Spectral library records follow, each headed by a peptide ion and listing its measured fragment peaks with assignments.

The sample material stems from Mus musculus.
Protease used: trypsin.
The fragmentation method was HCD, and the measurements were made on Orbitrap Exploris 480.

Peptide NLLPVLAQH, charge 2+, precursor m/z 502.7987
{110.071, 14} imm. H
{115.087, 3}
{120.081, 15}
{129.102, 8}
{130.086, 2}
{136.075, 5}
{141.102, 5}
{143.118, 3}
{147.113, 4}
{155.118, 8}
{156.077, 34} y1+
{157.133, 3} int LA-CO
{159.092, 3}
{169.133, 17} int PV-CO
{175.119, 5}
{183.113, 13}
{183.146, 2}
{185.129, 4} int LA
{197.128, 21} int PV
{199.180, 2}
{200.101, 2} int AQ
{200.139, 100} a2+
{211.107, 3} b2-NH3+
{211.144, 2} int LP
{215.139, 3}
{228.134, 50} b2+
{229.140, 3}
{236.175, 2}
{248.114, 4}
{249.097, 5}
{266.124, 9} y2-H2O+
{267.108, 18} y2-NH3+
{268.165, 2}
{282.181, 17}
{284.135, 10} y2+
{300.156, 2}
{310.212, 21} int LPV
{313.187, 5} int LAQ
{318.111, 3}
{323.208, 7} b3-H2O+
{324.190, 7} b3-NH3+
{332.692, 11} y6++
{341.218, 30} b3+
{353.256, 3}
{355.172, 18} y3+
{381.249, 16} int PVLA
{398.276, 8}
{421.242, 2} b4-NH3+
{448.220, 4}
{468.256, 22} y4+
{481.313, 3}
{494.332, 2}
{509.308, 15} int PVLAQ
{510.304, 4}
{567.324, 7} y5+
{618.376, 2}
{622.395, 2}
{634.298, 3}
{635.288, 3}
{646.367, 3}
{647.357, 4} y6-NH3+
{664.377, 41} y6+
{749.327, 4}
{777.461, 6} y7+
Certainty: 99%

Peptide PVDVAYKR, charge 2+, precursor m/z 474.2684
{110.071, 9}
{119.081, 4}
{120.081, 6}
{129.102, 24}
{130.086, 5}
{136.075, 7} imm. Y
{141.066, 7}
{141.102, 8}
{145.097, 3}
{147.112, 7}
{157.133, 21}
{158.092, 7} y1-NH3+
{169.061, 6}
{169.097, 5}
{169.133, 74} a2+
{173.128, 21}
{175.119, 45} y1+
{185.128, 7}
{186.087, 9}
{187.107, 4} int VD-CO
{197.128, 16} b2+
{199.180, 8}
{201.123, 9}
{204.134, 5}
{215.103, 3} int VD
{228.097, 3}
{244.165, 5}
{248.161, 4}
{255.108, 6}
{286.139, 5} int DVA
{286.186, 5} y2-NH3+
{292.165, 4} int YK
{303.214, 4} y2+
{312.155, 23} b3+
{315.165, 6}
{332.193, 4}
{341.182, 5}
{374.252, 4}
{390.715, 5}
{466.280, 7} y3+
{483.292, 4}
{492.223, 9}
{520.288, 5} y4-NH3+
{537.318, 23} y4+
{563.259, 22}
{568.251, 6}
{595.321, 4}
{617.786, 3}
{636.382, 38} y5+
{676.345, 6}
{677.357, 7}
{719.423, 3}
{720.421, 4}
{734.383, 7} y6-NH3+
{735.369, 5}
{751.408, 100} y6+
{763.375, 9}
{780.420, 4}
{792.382, 8}
{833.490, 4}
{834.434, 3}
{850.475, 45} y7+
{863.419, 5}
{950.453, 4}
Certainty: 99%

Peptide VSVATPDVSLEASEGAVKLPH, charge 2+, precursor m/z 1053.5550
{110.071, 15} imm. H
{117.067, 20}
{129.102, 53}
{156.077, 33} y1+
{173.092, 13} int AT
{175.119, 18}
{187.107, 32} b2+
{213.087, 17} int PD
{216.134, 14}
{235.119, 33} y2-H2O+
{253.129, 91} y2+
{254.153, 17}
{258.145, 18} int SVA
{268.165, 54} b3-H2O+
{272.160, 13} int VAT
{286.176, 21} b3+
{294.181, 10}
{312.154, 21} int PDV
{323.170, 19}
{341.181, 58}
{357.214, 27} b4+
{359.192, 24} int SVAT
{366.214, 18} y3+
{407.154, 10}
{414.271, 12}
{422.242, 24}
{440.251, 32} b5-H2O+
{458.262, 15} b5+
{469.313, 12}
{494.314, 25} y4+
{593.381, 10} y5+
{641.313, 12} int PDVSLE
{647.423, 42}
{652.328, 10} b7-H2O+
{685.387, 13}
{712.349, 11}
{721.439, 19} y7+
{756.422, 17}
{805.896, 12}
{824.929, 60} y16++
{875.455, 15} y17++
{885.464, 14}
{937.513, 21} y9+
{1008.550, 25} y10+
{1035.547, 22}
{1044.555, 16} p-H2O++
{1056.485, 12}
{1085.583, 24}
{1106.498, 17}
{1137.584, 28} y11+
{1155.550, 20}
{1250.671, 17} y12+
{1283.649, 15}
{1337.706, 40} y13+
{1350.674, 12}
{1377.786, 17}
{1378.732, 22}
{1396.732, 61}
{1436.768, 16} y14+
{1497.779, 11}
{1610.782, 18}
{1648.858, 100} y16+
{1749.911, 11} y17+
{1778.870, 11}
Certainty: 99%